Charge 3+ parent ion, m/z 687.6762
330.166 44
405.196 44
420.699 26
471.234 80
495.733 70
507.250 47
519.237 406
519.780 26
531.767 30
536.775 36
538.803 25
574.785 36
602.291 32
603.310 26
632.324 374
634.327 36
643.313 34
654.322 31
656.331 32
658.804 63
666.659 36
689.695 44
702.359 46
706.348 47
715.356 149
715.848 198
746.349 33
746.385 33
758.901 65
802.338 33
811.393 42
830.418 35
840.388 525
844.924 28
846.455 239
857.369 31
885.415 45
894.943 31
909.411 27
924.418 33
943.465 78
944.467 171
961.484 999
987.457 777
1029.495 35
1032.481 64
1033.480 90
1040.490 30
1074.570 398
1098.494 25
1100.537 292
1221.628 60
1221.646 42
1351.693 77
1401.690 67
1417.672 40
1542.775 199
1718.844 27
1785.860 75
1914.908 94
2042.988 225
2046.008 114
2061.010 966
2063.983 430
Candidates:
1. KYGASFGEFIDK[+86.0368]LNEEK: 90%
Modifications: hydroxyisobutyrylation on K12
Elemental formula: C94H141N21O31
Calculated monoisotopic mass: 2060.0102 Da
Error: -1.7 ppm
From protein: ATP synthase peripheral stalk subunit b, mitochondrial (Atp5pb, Q9CQQ7)
Neutral mass: 2060.007 Da
Stretches of unproven order: K1-S5, G7-E8
Matched peaks:
330.166 44 int(DK[+86.0368])
405.196 44 y3
420.699 26 b8++
471.234 80 ?
495.733 70 ?
507.250 47 b5
519.237 406 y4
519.780 26 ?
531.767 30 ?
536.775 36 ?
538.803 25 ?
574.785 36 ?
602.291 32 ?
603.310 26 ?
632.324 374 y5
634.327 36 ?
643.313 34 ?
654.322 31 b6
656.331 32 ?
658.804 63 ?
666.659 36 ?
689.695 44 ?
702.359 46 ?
706.348 47 b12-H2O++
715.356 149 b12++
715.848 198 ?
746.349 33 ?
746.385 33 ?
758.901 65 ?
802.338 33 ?
811.393 42 ?
830.418 35 ?
840.388 525 b8
844.924 28 ?
846.455 239 y6
857.369 31 ?
885.415 45 ?
894.943 31 ?
909.411 27 ?
924.418 33 ?
943.465 78 y7-H2O
944.467 171 y7-NH3
961.484 999 y7
987.457 777 b9
1029.495 35 ?
1032.481 64 ?
1033.480 90 ?
1040.490 30 ?
1074.570 398 y8
1098.494 25 ?
1100.537 292 b10
1221.628 60 y9
1221.646 42 ?
1351.693 77 ?
1401.690 67 ?
1417.672 40 ?
1542.775 199 b13
1718.844 27 ?
1785.860 75 b15
1914.908 94 b16
2042.988 225 ?
2046.008 114 ?
2061.010 966 precursor
2063.983 430 ?

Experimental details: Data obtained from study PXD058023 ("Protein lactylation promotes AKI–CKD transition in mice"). Sample from Mus musculus. Sample conditions: material: kidney. Protein cleavage by trypsin. MS/MS acquired on timsTOF Pro. Charge deconvolution was applied to those fragments whose charge was readable.